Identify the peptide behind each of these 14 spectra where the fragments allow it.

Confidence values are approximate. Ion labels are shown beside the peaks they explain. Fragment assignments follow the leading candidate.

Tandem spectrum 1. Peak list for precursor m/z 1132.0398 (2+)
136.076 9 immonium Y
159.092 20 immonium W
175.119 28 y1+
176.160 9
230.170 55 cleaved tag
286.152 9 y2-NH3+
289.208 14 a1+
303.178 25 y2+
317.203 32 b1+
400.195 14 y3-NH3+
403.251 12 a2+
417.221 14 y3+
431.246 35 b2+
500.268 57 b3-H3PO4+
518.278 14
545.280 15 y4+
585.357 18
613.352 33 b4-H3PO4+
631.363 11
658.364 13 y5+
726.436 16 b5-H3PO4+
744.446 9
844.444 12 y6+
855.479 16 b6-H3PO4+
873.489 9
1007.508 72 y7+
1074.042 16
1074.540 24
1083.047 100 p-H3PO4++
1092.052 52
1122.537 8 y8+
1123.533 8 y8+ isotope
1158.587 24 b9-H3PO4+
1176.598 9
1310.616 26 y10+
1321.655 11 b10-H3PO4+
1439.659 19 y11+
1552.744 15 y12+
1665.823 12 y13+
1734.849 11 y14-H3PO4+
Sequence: (+229.16)-SNS(+79.97)LLESTDYWLQNQR
Certainty: 95%
Modifications: a TMT 6/10/11-plex tag on the N-terminus and phosphorylation on S3
Elemental formula: C92[13C]4H149N25[15N]O35P
Error: +5.7 ppm
Observed mass: 2262.065 Da
Order not fixed by the main ion series: S7-T8

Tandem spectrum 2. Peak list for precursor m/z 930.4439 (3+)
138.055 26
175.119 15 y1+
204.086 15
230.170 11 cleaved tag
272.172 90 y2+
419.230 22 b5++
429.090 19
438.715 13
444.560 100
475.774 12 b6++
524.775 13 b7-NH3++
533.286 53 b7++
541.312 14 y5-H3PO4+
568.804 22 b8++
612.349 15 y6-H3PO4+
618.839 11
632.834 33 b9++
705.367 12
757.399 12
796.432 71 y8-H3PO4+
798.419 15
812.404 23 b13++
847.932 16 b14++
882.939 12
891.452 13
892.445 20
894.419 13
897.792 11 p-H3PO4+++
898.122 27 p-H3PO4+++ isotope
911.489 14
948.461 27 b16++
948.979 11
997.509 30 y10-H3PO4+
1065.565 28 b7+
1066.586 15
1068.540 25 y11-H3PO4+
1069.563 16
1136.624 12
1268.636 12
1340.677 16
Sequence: (+229.16)-REHANIDAQSGSQASNPSATVS(+79.97)PR
Certainty: 95%
Other contenders: (+229.16)-REHANIDAQSGSQASNPSAT(+79.97)VSPR, 5%
Too few site-determining ions to place the modification firmly.
Modifications: a TMT 6/10/11-plex tag on the N-terminus and phosphorylation on S22
Elemental formula: C107[13C]4H183N37[15N]O44P
Error: +0.2 ppm
Observed mass: 2788.310 Da
Order not fixed by the main ion series: R1-N5, S10-Q13, S15-N16, P17-S22

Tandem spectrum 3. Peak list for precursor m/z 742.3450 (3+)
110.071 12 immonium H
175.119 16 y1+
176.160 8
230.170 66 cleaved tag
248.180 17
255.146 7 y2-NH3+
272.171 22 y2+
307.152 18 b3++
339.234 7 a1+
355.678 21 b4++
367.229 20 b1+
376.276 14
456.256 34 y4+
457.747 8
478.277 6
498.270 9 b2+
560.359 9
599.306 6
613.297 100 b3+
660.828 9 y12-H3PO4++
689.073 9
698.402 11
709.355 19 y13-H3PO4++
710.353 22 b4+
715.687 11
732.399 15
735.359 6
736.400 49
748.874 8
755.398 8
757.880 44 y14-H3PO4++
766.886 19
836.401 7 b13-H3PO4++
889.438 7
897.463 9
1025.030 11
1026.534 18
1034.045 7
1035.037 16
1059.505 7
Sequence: (+229.16)-HMDPPPAPMQDRS(+79.97)PSPR
Certainty: 98%
Modifications: a TMT 6/10/11-plex tag on the N-terminus and phosphorylation on S13
Elemental formula: C88[13C]4H147N27[15N]O30PS2
Error: +0.5 ppm
Observed mass: 2224.013 Da
Order not fixed by the main ion series: P5-S13, P14-S15

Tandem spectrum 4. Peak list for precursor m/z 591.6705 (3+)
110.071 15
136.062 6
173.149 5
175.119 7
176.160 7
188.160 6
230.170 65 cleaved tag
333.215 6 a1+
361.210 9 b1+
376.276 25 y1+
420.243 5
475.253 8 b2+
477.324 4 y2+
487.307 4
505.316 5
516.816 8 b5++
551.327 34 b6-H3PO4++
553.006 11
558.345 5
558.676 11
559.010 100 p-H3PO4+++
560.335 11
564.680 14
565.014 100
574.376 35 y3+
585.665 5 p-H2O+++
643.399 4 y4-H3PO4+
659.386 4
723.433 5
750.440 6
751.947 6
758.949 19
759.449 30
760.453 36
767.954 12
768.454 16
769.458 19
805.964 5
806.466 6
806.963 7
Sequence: (+229.16)-MNLSK(+229.16)S(+79.97)PTK(+229.16)
Certainty: 98%
Modifications: a TMT 6/10/11-plex tag on the N-terminus, a TMT 6/10/11-plex tag on K5, phosphorylation on S6 and a TMT 6/10/11-plex tag on K9
Elemental formula: C66[13C]12H137N15[15N]3O23PS
Error: +1.2 ppm
Observed mass: 1771.990 Da
Order not fixed by the main ion series: L3-K5

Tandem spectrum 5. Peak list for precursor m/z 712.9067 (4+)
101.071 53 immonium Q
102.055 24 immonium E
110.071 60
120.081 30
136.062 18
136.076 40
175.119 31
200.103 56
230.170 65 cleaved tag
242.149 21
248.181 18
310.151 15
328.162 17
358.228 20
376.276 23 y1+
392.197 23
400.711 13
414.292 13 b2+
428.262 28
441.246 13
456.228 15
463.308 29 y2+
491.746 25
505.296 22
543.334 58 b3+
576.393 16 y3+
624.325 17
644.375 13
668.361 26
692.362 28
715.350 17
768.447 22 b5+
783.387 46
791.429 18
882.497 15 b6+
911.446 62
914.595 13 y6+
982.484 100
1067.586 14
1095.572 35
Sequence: (+229.16)-LAEPQNQGNNQVLLDAPIQLSK(+229.16)
Certainty: 90%
Modifications: a TMT 6/10/11-plex tag on the N-terminus and a TMT 6/10/11-plex tag on K22
Elemental formula: C119[13C]8H212N32[15N]2O39
Error: +4.1 ppm
Observed mass: 2847.598 Da
Order not fixed by the main ion series: L1-A2, P4-Q5, Q7-A16, P17-Q19

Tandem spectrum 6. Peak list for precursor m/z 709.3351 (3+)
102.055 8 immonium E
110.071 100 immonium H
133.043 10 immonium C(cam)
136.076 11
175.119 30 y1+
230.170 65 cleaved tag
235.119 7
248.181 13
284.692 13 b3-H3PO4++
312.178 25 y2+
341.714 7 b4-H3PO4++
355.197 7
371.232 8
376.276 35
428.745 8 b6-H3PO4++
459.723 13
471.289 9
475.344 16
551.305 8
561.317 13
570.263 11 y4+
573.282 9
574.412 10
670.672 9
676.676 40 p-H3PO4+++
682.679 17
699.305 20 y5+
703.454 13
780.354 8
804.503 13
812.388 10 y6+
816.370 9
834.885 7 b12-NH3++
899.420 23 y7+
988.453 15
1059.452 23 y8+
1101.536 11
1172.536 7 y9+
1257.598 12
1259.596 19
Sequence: (+229.16)-RLS(+79.97)NSSLC(+57.02)SIEEEHR
Certainty: 98%
Modifications: a TMT 6/10/11-plex tag on the N-terminus, phosphorylation on S3 and carbamidomethylation on C8
Elemental formula: C80[13C]4H142N26[15N]O33PS
Error: +0.4 ppm
Observed mass: 2124.983 Da
Order not fixed by the main ion series: R1-S6

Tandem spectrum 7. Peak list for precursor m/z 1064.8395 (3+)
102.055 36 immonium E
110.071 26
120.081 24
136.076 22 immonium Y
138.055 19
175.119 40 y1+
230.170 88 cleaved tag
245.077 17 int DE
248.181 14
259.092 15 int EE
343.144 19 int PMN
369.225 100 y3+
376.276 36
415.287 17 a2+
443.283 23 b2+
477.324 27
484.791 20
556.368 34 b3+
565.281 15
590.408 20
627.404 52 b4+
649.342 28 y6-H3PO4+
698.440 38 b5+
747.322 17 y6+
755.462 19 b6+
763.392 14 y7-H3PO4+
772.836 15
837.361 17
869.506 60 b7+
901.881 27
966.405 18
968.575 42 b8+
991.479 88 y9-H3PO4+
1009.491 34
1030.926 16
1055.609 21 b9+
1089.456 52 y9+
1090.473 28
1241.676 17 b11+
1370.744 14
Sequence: (+229.16)-NVLAAGNVSGEELDENYVPMNPNS(+79.97)PPR
Certainty: 99%
Modifications: a TMT 6/10/11-plex tag on the N-terminus and phosphorylation on S24
Elemental formula: C130[13C]4H212N36[15N]O49PS
Error: +5.3 ppm
Observed mass: 3191.497 Da
Order not fixed by the main ion series: N1-V2, G10-E11, E12-V18, P19-N21, P22-S24

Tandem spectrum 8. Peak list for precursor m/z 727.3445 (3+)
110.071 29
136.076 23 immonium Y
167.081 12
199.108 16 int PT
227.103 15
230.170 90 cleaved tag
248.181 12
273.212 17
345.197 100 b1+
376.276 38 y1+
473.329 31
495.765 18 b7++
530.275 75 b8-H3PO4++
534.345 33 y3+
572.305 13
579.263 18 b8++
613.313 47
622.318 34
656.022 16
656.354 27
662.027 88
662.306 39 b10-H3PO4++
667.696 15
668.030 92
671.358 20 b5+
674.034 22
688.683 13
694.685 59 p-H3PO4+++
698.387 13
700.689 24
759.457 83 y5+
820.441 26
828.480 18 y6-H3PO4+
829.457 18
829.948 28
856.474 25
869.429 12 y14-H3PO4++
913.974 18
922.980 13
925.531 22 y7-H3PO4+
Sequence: (+229.16)-DPTGAYRS(+79.97)PS(+79.97)PQGTK(+229.16)
Certainty: 99%
Modifications: a TMT 6/10/11-plex tag on the N-terminus, phosphorylation on S8, phosphorylation on S10 and a TMT 6/10/11-plex tag on K15
Elemental formula: C82[13C]8H146N22[15N]2O34P2
Error: -0.0 ppm
Observed mass: 2179.012 Da
Order not fixed by the main ion series: P2-A5, Y6-R7, P9-S10, P11-Q12, G13-T14

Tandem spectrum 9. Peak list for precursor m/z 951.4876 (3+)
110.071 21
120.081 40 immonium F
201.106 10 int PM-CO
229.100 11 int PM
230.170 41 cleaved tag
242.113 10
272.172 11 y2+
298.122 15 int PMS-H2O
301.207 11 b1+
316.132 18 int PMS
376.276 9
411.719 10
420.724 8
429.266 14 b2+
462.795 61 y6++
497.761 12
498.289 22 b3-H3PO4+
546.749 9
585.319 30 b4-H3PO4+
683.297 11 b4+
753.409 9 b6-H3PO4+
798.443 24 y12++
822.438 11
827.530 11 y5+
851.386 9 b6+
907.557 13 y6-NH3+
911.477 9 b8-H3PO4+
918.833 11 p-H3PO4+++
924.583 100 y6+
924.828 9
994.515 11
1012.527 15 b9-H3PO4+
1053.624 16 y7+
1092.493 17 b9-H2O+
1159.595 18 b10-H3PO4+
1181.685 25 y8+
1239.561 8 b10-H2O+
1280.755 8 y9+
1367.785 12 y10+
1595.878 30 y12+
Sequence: (+229.16)-AQS(+79.97)SPASATFPMSVQEPPTK(+229.16)PR
Certainty: 55%
Other contenders: (+229.16)-AQSS(+79.97)PASATFPMSVQEPPTK(+229.16)PR, 40%
Too few site-determining ions to place the modification firmly.
Observed mass: 2851.441 Da

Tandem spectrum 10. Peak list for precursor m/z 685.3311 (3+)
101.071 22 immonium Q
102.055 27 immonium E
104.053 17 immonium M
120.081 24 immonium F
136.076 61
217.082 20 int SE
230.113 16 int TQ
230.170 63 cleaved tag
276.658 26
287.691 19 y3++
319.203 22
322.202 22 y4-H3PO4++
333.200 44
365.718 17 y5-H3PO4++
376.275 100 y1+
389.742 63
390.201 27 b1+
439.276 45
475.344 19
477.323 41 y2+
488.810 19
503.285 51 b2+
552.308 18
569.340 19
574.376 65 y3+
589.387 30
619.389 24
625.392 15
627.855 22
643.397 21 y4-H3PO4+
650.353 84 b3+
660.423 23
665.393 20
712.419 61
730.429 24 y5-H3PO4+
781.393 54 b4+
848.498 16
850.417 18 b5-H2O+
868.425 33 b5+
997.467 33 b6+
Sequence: (+229.16)-C(+57.02)IFMSETQSS(+79.97)PTK(+229.16)
Certainty: 98%
Modifications: a TMT 6/10/11-plex tag on the N-terminus, carbamidomethylation on C1, phosphorylation on S10 and a TMT 6/10/11-plex tag on K13
Elemental formula: C79[13C]8H143N18[15N]2O30PS2
Error: +2.3 ppm
Observed mass: 2052.971 Da
Order not fixed by the main ion series: T7-S10

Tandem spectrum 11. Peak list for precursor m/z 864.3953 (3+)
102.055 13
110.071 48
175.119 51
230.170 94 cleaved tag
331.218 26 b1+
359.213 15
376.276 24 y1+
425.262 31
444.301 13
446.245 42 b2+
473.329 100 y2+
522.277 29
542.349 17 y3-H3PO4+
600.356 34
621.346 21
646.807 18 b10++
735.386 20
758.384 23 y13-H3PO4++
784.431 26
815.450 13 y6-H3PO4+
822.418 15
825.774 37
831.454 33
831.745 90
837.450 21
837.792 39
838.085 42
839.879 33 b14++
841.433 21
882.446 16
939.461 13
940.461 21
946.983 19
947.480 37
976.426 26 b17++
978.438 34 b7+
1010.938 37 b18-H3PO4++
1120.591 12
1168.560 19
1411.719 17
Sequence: (+229.16)-TDWSSGDASRPSSDSADS(+79.97)PK(+229.16)
Certainty: 90%
Modifications: a TMT 6/10/11-plex tag on the N-terminus, phosphorylation on S18 and a TMT 6/10/11-plex tag on K20
Elemental formula: C98[13C]8H166N27[15N]2O44P
Error: +1.9 ppm
Observed mass: 2590.164 Da
Order not fixed by the main ion series: W3-D7, A8-R10, P11-D14, S15-D17

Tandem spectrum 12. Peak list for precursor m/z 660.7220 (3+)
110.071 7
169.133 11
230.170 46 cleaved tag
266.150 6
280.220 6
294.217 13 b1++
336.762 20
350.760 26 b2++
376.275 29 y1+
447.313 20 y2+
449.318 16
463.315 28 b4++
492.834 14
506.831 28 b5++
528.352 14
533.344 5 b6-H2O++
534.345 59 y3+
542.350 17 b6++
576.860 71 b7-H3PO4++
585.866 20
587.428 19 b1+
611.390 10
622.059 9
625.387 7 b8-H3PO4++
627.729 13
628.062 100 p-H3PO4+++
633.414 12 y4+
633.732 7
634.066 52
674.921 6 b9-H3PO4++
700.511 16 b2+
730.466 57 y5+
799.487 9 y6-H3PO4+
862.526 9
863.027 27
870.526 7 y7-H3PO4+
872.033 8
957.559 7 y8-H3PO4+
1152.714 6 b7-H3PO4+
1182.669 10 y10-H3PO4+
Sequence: (+229.16)-K(+229.16)LPQSAS(+79.97)PVSAK(+229.16)
Certainty: 99%
Modifications: a TMT 6/10/11-plex tag on the N-terminus, a TMT 6/10/11-plex tag on K1, phosphorylation on S7 and a TMT 6/10/11-plex tag on K12
Elemental formula: C77[13C]12H154N18[15N]3O26P
Error: +0.8 ppm
Observed mass: 1979.144 Da
Order not fixed by the main ion series: P3-Q4

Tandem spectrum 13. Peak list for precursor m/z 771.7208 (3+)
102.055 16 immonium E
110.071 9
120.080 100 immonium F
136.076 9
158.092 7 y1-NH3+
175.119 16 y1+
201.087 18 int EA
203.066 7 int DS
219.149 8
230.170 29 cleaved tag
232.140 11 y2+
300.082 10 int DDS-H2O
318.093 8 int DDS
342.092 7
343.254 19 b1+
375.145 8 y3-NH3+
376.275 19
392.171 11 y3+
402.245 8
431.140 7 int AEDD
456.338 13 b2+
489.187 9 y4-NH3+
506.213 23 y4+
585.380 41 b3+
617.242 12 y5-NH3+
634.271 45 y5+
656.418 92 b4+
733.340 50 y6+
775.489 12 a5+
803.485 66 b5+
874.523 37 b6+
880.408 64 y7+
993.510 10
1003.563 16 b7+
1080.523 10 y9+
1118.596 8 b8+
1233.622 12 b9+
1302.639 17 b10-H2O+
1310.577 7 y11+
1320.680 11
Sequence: (+229.16)-ILEAFAEDDSLFVQNC(+57.02)GR
Certainty: 99%
Modifications: a TMT 6/10/11-plex tag on the N-terminus and carbamidomethylation on C16
Elemental formula: C98[13C]4H158N25[15N]O33S
Error: +4.1 ppm
Observed mass: 2312.141 Da
Order not fixed by the main ion series: S10-L11

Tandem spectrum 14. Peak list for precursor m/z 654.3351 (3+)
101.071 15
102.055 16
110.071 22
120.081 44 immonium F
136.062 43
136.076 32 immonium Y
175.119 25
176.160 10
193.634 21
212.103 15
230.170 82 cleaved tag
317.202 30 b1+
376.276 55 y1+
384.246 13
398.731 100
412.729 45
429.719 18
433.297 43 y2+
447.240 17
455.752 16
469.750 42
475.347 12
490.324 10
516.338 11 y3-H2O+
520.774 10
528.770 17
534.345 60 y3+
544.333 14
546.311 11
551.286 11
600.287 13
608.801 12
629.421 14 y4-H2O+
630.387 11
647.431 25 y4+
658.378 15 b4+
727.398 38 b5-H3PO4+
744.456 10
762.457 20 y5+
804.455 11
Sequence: (+229.16)-SPPFS(+79.97)PNYDLTGK(+229.16)
Certainty: 99%
Modifications: a TMT 6/10/11-plex tag on the N-terminus, phosphorylation on S5 and a TMT 6/10/11-plex tag on K13
Elemental formula: C81[13C]8H136N17[15N]2O28P
Error: +4.4 ppm
Observed mass: 1959.983 Da
Order not fixed by the main ion series: P2-F4, S5-Y8

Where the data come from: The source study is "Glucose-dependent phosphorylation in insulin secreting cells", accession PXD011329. Sample source (organism): Rattus norvegicus. Protease: trypsin. Acquisition instrument: LTQ Orbitrap Elite.